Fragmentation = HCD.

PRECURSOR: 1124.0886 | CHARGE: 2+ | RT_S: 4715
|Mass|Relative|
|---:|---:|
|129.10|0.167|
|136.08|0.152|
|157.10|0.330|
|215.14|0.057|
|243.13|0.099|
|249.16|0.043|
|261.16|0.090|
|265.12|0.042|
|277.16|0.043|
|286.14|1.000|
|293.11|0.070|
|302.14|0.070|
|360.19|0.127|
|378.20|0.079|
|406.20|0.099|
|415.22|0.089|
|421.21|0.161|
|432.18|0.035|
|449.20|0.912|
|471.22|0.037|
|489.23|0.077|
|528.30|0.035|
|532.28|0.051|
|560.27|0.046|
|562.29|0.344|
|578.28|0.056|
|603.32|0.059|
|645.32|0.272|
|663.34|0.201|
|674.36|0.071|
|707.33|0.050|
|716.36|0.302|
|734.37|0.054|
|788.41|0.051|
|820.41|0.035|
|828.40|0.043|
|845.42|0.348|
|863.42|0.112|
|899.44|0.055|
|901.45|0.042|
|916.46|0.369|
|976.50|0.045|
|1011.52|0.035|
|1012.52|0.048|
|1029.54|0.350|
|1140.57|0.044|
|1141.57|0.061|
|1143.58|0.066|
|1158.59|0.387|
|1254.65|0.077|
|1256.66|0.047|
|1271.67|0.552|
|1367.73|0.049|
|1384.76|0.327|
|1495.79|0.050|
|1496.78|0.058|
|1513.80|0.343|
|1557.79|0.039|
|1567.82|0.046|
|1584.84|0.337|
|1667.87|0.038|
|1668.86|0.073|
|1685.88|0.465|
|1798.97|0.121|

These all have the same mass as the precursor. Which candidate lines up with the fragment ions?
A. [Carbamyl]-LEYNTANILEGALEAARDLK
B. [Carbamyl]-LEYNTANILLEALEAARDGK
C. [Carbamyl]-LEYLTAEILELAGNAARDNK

Answer: C ([Carbamyl]-LEYLTAEILELAGNAARDNK). Matched b and y fragment ions: 4 for A, 4 for B and 22 for C.

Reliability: secure, 99%
Identified fragments: y2 (261.16) | y4 (532.28) | y5 (603.32) | y6 (674.36) | y8 (845.42) | y9 (916.46) | y10 (1029.54) | y11 (1158.59) | y12 (1271.67) | y13 (1384.76) | y14 (1513.80) | y15 (1584.84) | y16 (1685.88) | y17 (1798.97) | b1 (157.10) | b2 (286.14) | b3 (449.20) | b4 (562.29) | b5 (663.34) | b6 (734.37) | b7 (863.42) | b8 (976.50) | y8-NH3 (828.40) | y9-NH3 (899.44) | y10-NH3 (1012.52) | y11-H2O (1140.57) | y11-NH3 (1141.57) | y12-NH3 (1254.65) | y13-NH3 (1367.73) | y14-H2O (1495.79) | y14-NH3 (1496.78) | y15-NH3 (1567.82) | y16-H2O (1667.87) | y16-NH3 (1668.86) | b5-H2O (645.32) | b6-H2O (716.36) | a1 (129.10) | a3 (421.21) | int. LT (215.14) | int. EI (243.13) | int. YL-CO (249.16) | int. EY-CO (265.12) | int. YL (277.16) | int. EY (293.11) | int. TAE (302.14) | int. YLT-H2O (360.19) | int. YLT (378.20) | int. EYL (406.20) | int. LTAE (415.22) | immonium Y (136.08)